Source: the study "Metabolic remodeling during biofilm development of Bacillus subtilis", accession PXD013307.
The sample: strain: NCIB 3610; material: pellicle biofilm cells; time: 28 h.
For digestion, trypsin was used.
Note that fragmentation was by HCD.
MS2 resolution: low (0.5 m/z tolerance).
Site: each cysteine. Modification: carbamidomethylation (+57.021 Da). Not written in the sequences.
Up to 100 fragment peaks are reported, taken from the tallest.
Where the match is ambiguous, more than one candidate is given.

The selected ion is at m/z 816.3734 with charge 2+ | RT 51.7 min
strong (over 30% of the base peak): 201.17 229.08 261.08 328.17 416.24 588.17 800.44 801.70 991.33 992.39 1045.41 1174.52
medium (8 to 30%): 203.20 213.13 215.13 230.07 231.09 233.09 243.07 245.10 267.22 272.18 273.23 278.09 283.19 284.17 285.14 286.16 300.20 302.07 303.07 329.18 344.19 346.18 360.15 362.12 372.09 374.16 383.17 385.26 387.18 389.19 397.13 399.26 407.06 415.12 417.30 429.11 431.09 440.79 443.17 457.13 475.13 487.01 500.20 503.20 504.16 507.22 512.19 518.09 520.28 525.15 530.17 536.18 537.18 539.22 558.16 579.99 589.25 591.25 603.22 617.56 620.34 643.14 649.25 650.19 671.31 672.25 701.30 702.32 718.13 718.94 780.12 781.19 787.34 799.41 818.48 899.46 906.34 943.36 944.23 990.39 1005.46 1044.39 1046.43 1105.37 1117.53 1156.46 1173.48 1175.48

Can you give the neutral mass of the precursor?
1630.732 Da = 2 × (m/z − 1.00728).

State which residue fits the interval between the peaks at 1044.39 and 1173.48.
A gap of 129.09 fits glutamate (E), residue mass 129.04.

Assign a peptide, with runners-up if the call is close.
  IDVMETYMLEEMK [0.99]

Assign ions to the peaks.
m/z 278.09: y2
m/z 407.06: y3
m/z 536.18: y4
m/z 649.25: y5
m/z 943.36: y7
m/z 1044.39: y8
m/z 1173.48: y9
m/z 229.08: b2
m/z 328.17: b3
m/z 588.17: b5
m/z 261.08: y2-NH3
m/z 1156.46: y9-NH3
m/z 201.17: a2
m/z 300.20: a3

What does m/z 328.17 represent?
The signal at m/z 328.17 is annotated b3: the first 3 residues (IDV), charge 1+.

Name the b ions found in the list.
b2, b3 and b5.

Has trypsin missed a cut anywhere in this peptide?
Count: 0.

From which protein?
Putative hydrolase YbfO (ybfO, O31455), residues 256 to 268.